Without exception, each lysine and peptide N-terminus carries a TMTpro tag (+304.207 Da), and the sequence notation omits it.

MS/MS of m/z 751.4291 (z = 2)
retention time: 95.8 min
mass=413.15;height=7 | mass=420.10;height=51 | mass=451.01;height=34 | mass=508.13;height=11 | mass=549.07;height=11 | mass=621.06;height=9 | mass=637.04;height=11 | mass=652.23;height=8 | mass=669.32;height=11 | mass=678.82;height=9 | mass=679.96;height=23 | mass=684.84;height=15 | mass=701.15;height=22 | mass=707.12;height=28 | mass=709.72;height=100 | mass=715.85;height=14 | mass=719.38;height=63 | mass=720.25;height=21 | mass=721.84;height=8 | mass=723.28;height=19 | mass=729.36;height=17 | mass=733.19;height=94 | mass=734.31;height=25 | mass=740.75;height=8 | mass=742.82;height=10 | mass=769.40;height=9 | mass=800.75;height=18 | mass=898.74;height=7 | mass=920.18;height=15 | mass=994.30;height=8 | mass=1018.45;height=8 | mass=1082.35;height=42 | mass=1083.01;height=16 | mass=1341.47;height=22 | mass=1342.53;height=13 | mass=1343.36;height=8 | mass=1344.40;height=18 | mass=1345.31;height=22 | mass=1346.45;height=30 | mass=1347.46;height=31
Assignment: N(deam)EFGQLGK
Confidence: 95%
Competing matches: none
Modified residues: deamidation on N1
Formula: C55[13C]14H110N12[15N]4O20
Monoisotopic mass: 1500.8433 Da
Intensity explained: 19%
Cleavages seen: 5 of 7
Order not shown by the fragments: F3-Q5
Fragment ions:
b1: 420.10
y1: 451.01
y2: 508.13
b2: 549.07
y3: 621.06
b6: 994.30
y7: 1082.35

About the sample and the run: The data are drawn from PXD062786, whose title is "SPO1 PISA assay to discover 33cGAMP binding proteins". Sample: Bacillus phage SPO1. The study asks which proteins in Bacillus phage SPO1-infected cell lysate bind the bacterial immune signal 3′3′-cGAMP, as part of discovering the anti-CBASS protein Acb4. Lysates were incubated with buffer, 3′3′-cGAMP or 3′3′-cGG, heated across a temperature gradient, and the soluble proteins were compared by TMT-multiplexed proteome integral solubility alteration (PISA) proteomics. Infected lysate plus ligand (200 µM) heated 48–58 °C; soluble fraction reduced, alkylated, precipitated, trypsin/LysC digested, TMTpro 16-plex labelled, pooled, high-pH fractionated (6); Orbitrap Eclipse with FAIMS, 180-min nanoLC, SPS-MS3 quantification. Recorded for this sample: material: phage-infected cell lysate; extract: soluble protein after heat treatment (PISA); multiplexed conditions: buffer control, 3′3′-cGAMP 200 µM, 3′3′-cGG 200 µM; heat gradient 48–58 °C. The protease used was trypsin. The spectra come from Orbitrap Eclipse, and fragmentation was by CID. Fragment m/z values are accurate only to about 0.5.